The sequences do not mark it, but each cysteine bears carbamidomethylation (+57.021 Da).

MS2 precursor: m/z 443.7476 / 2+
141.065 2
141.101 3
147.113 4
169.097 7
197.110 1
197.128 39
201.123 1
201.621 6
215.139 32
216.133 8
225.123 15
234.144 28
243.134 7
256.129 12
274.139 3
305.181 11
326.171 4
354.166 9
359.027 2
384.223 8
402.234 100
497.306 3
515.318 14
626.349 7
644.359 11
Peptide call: ELEIPASK
Estimated confidence: very high, 99%
Modifications: none; Chemical formula: C39H67N9O14; Theoretical neutral mass: 885.4807 Da; Share of listed intensity explained: 84%; Bond coverage: 6 of 7; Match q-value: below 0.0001; Species: Bdellovibrio bacteriovorus; Observed mass: 885.481 Da
Matched peaks: 141.101: internal PA-28, 147.113: y1, 169.097: internal PA, 201.621: y4^2+, 215.139: a2, 216.133: y2-18, 225.123: b2-18, 234.144: y2, 243.134: b2, 256.129: internal PAS, 305.181: y3, 354.166: b3-18, 384.223: y4-18, 402.234: y4, 497.306: y5-18, 515.318: y5, 626.349: y6-18, 644.359: y6

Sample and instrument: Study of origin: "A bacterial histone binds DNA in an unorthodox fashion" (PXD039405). Conditions of this sample: organism: Bdellovibrio bacteriovorus; material: cells; extract: whole cell extract; method: Q Exactive, HCD, 120 min gradient. Digestion protease: trypsin. Fragment ions were generated by HCD.